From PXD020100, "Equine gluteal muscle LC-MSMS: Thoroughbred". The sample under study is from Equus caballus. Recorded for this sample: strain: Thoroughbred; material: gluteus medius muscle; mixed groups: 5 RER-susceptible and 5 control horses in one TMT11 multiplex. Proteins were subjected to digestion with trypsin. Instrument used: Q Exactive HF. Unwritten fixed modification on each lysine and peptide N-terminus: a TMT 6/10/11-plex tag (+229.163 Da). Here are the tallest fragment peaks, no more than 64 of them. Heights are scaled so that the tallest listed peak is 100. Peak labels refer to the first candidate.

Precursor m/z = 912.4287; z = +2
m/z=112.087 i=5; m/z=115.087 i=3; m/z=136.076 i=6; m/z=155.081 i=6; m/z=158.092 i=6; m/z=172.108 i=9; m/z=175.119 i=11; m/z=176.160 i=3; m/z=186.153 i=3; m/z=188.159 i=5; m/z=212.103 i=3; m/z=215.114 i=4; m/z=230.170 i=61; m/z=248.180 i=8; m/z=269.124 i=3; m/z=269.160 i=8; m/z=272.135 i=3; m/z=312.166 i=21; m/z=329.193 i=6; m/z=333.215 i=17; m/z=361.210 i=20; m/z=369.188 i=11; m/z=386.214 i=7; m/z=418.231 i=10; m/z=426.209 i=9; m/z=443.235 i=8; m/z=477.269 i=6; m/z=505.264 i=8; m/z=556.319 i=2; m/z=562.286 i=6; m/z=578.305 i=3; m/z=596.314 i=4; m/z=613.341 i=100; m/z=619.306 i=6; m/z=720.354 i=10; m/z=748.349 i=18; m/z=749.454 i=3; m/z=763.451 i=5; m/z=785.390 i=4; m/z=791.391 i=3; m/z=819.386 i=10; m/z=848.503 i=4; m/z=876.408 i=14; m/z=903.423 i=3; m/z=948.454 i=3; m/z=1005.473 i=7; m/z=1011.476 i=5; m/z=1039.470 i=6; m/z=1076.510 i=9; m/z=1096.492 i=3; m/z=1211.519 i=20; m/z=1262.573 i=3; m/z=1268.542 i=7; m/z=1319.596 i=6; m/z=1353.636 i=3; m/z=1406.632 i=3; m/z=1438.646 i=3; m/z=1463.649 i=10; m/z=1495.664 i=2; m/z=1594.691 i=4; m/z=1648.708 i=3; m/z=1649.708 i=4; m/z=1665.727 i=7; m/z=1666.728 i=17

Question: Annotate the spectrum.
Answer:
ion	m/z
y1 +R	175.12
y3 +PG	329.19
y4 +G	386.21
y5 +G	443.24
y6 +L	556.32
y7 +G	613.34
y9 +GD	785.39
y10 +Y	948.45
y11 +G	1005.47
y12 +A	1076.51
y14 +GE	1262.57
y15 +G	1319.60
y16 +S	1406.63
y17 +G	1463.65
b1 +M	361.21
b2 +G	418.23
b3 +S	505.26
b4 +G	562.29
b5 +G	619.31
b6 +E	748.35
b7 +A	819.39
b8 +G	876.41
b9 +Y	1039.47
b10 +G	1096.49
b11 +D	1211.52
b12 +G	1268.54
b14 +LG	1438.65
b15 +G	1495.66
y1-17	158.09
y2-17	215.11
y3-17	312.17
y4-17	369.19
y5-17	426.21
y7-17	596.31
a1	333.22
a3	477.27
a6	720.35
a7	791.39
a9	1011.48
p-18^2+	903.42
internal GP	155.08
internal GGP	212.10
internal GGPG	269.12
imm R-17	112.09
imm Y	136.08
intact tag	230.17

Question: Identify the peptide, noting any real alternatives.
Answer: MGSGGEAGYGDGLGGPGR
Confidence in the match: confident, 99%
Could also be: none

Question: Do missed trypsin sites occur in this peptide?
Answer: It has none.

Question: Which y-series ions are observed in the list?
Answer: y1, y3, y4, y5, y6, y7, y9, y10, y11, y12, y14, y15, y16 and y17.

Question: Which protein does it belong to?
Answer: Immunoglobulin-like and fibronectin type III domain-containing protein 1 (A0A3Q2HDI2), residues 1274 to 1291 (not unique: other genes encoding it, 1).